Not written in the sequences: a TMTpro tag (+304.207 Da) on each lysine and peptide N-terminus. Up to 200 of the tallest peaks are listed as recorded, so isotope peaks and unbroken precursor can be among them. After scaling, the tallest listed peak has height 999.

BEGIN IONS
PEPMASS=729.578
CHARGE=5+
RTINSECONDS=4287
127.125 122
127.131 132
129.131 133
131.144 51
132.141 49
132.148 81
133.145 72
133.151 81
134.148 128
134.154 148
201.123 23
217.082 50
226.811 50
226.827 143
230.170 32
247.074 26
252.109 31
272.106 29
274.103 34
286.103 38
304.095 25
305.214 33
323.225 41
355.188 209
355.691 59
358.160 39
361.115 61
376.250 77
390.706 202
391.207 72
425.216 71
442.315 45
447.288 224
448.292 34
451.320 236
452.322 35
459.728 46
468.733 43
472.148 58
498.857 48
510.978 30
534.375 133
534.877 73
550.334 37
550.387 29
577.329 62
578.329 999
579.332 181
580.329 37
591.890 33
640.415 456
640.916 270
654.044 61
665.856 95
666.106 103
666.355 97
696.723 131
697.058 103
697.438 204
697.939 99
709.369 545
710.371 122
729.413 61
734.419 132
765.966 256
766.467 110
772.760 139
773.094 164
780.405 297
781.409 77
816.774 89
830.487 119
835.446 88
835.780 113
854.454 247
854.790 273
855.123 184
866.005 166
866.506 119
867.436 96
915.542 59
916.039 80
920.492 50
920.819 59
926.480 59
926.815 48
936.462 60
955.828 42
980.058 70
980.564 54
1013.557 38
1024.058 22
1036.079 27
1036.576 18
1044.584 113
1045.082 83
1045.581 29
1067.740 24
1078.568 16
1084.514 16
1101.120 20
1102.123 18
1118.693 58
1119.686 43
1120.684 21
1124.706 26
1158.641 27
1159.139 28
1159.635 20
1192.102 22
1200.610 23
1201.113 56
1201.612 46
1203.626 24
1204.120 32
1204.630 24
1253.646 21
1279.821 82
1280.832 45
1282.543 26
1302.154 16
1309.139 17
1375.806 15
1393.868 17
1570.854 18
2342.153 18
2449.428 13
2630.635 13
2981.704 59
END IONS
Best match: AAMMASSEGGMDIEEVAEHNPDAIKK
Probability correct: 0.99
Monoisotopic mass: 3642.8513 Da
Matched intensity: 77%
Backbone bonds with an ion: 23 of 25
Species: Bdellovibrio bacteriovorus
Neutral mass: 3642.854 Da
Stretches of unproven order: S7-E8, G10-M11
Assignments:
- 127.125: tag reporter
- 127.131: tag reporter
- 129.131: tag reporter
- 131.144: tag reporter
- 132.141: tag reporter
- 132.148: tag reporter
- 133.145: tag reporter
- 133.151: tag reporter
- 134.148: tag reporter
- 134.154: tag reporter
- 217.082: int(SE)
- 247.074: int(MD)
- 252.109: int(HN)
- 274.103: int(SEG)
- 304.095: int(GMD)
- 305.214: whole tag
- 358.160: int(DIE)
- 361.115: int(GGMD)
- 376.250: b1
- 442.315: y2(2+)
- 447.288: b2
- 448.292: b2 isotope
- 451.320: y1
- 452.322: y1 isotope
- 498.857: y3(2+)
- 510.978: y8(3+)
- 534.375: y4(2+)
- 534.877: y4(2+) isotope
- 550.334: a3
- 578.329: b3
- 579.332: b3 isotope
- 591.890: y5(2+)
- 640.415: y6(2+)
- 640.916: y6(2+) isotope
- 696.723: y13(3+)
- 697.058: y13(3+) isotope
- 697.438: y7(2+)
- 697.939: y7(2+) isotope
- 709.369: b4
- 710.371: b4 isotope
- 734.419: y14(3+)
- 765.966: y8(2+)
- 766.467: y8(2+) isotope
- 772.760: y15(3+)
- 773.094: y15(3+) isotope
- 780.405: b5
- 781.409: b5 isotope
- 830.487: y9(2+)
- 835.446: y17(3+)
- 835.780: y17(3+) isotope
- 854.454: y18(3+)
- 854.790: y18(3+) isotope
- 855.123: y18(3+) 2nd isotope
- 866.005: y10(2+)
- 866.506: y10(2+) isotope
- 867.436: b6
- 915.542: y11(2+)
- 916.039: y11(2+) isotope
- 926.480: y20(3+)
- 926.815: y20(3+) isotope
- 936.462: b7-H2O
- 980.058: y12(2+)
- 980.564: y12(2+) isotope
- 1044.584: y13(2+)
- 1045.082: y13(2+) isotope
- 1045.581: y13(2+) 2nd isotope
- 1067.740: y4
- 1101.120: y14(2+)
- 1158.641: y15(2+)
- 1159.139: y15(2+) isotope
- 1159.635: y15(2+) 2nd isotope
- 1279.821: y6
- 1280.832: y6 isotope
- 1393.868: y7

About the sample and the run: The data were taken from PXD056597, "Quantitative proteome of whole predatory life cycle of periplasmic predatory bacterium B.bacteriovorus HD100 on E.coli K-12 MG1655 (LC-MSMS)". Sampled organism(s): Bdellovibrio bacteriovorus HD100. Conditions of this sample: strain: HD100 and K-12 MG1655; material: cell pellet; genotype: wild type; medium: Ca/HEPES buffer. Proteins were subjected to digestion with trypsin. Spectra were acquired on Orbitrap Fusion Lumos.